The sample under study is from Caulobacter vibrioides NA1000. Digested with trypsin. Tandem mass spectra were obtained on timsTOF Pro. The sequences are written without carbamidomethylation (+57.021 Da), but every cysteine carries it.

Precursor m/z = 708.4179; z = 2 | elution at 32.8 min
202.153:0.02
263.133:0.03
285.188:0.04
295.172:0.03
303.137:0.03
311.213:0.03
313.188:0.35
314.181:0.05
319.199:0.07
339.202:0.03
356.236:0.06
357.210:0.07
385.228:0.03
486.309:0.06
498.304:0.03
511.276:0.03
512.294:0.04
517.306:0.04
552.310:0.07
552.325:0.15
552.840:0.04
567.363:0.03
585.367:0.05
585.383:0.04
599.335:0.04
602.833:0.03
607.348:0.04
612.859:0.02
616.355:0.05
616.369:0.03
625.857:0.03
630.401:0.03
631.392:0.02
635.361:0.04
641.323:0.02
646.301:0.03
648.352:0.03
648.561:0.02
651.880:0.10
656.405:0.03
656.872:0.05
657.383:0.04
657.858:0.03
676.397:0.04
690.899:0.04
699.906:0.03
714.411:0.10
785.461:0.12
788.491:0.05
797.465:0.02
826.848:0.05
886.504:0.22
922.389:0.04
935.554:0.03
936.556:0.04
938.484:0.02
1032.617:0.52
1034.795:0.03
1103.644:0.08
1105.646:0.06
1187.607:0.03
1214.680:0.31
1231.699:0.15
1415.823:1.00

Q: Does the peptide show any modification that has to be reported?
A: No.

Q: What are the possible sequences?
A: LAQAPFLKVEATK (confident)

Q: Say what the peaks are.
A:
a3: 285.188
b3-H2O: 295.172
b3: 313.188
y3: 319.199
int PFLK: 486.309
y10^2: 552.325
y11-H2O^2: 607.348
y11^2: 616.355
b12^2: 635.361
y12^2: 651.880
y6-H2O: 657.383
p-NH3^2: 699.906
y7: 788.491
y8: 935.554
y9: 1032.617
y10: 1103.644
y11-NH3: 1214.680
y11: 1231.699
p: 1415.823

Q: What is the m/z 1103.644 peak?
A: m/z 1103.644 represents y10, namely the last 10 residues (APFLKVEATK), charge 1+.

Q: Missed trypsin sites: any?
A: 1; cleavage was missed after K8.